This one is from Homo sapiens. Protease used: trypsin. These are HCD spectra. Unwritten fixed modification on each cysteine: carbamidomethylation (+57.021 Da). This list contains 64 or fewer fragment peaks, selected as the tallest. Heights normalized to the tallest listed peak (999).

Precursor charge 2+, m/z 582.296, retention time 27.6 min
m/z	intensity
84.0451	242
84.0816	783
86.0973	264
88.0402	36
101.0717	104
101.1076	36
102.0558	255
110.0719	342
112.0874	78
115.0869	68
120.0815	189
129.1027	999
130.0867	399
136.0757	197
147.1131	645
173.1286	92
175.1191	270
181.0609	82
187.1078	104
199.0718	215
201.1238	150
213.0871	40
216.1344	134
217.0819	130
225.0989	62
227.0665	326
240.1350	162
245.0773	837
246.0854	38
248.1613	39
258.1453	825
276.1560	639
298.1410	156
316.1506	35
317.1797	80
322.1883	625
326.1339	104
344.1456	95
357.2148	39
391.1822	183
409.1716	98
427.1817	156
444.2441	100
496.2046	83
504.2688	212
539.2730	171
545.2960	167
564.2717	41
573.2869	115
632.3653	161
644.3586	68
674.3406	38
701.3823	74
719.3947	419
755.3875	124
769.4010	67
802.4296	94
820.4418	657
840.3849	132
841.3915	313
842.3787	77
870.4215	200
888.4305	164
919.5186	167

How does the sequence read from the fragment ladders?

The precursor appears at m/z 582.296 with charge 2+; its neutral mass is 1162.577 Da.

We read the y series from the C-terminus, starting from water plus a proton (19.018):
y1 147.1131: +128.0953 = K
y2 276.1560: +129.0429 = E
y3 391.1822: +115.0262 = D
y4 504.2688: +113.0866 = L/I
y5 632.3653: +128.0965 = K
y6 719.3947: +87.0294 = S
y7 820.4418: +101.0471 = T
y8 919.5186: +99.0768 = V
Going from the last y ion to the whole peptide (MH+): 244.07 = perhaps D + E (order unknown)

b-ion series, N-terminus onward, starting at 1.007 (a proton):
b2 245.0773: +244.0700 = perhaps D + E, or M(+15.99) + P (order unknown)
b3 344.1456: +99.0683 = V
b(n) 888.4305: +544.2849 = a stretch of undetermined residues
What is left from the last b ion to MH+ less water: 257.14 = perhaps E + K, or R + T (order unknown)

The steps fix <244.0700>VTSKLDEK, where a mass stands for residues that they leave open. Any L could be I.

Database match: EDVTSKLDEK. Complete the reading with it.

244.0700: ED, 244.070 by calculation
The peptide's calculated mass is 1162.572 Da.

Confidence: 99%
Identified fragments:
- imm. E-H2O, 84.05
- imm. K-NH3, 84.08
- imm. L/I, 86.10
- imm. D, 88.04
- imm. K, 101.11
- a_1, 102.06
- y_1-H2O, 129.10
- y_1-NH3, 130.09
- y_1, 147.11
- internal VT-CO, 173.13
- internal VT, 201.12
- internal SK, 216.13
- a_2, 217.08
- b_2-H2O, 227.07
- b_2, 245.08
- y_2-H2O, 258.15
- y_2, 276.16
- a_3, 316.15
- internal TSK, 317.18
- b_3-H2O, 326.13
- b_3, 344.15
- internal KLD, 357.21
- y_3, 391.18
- b_4-H2O, 427.18
- internal SKLD, 444.24
- y_4, 504.27
- precursor-H2O 2+, 573.29
- y_5, 632.37
- y_6-H2O, 701.38
- y_6, 719.39
- b_7-H2O, 755.39
- y_7-H2O, 802.43
- y_7, 820.44
- b_8-H2O, 870.42
- b_8, 888.43
- y_8, 919.52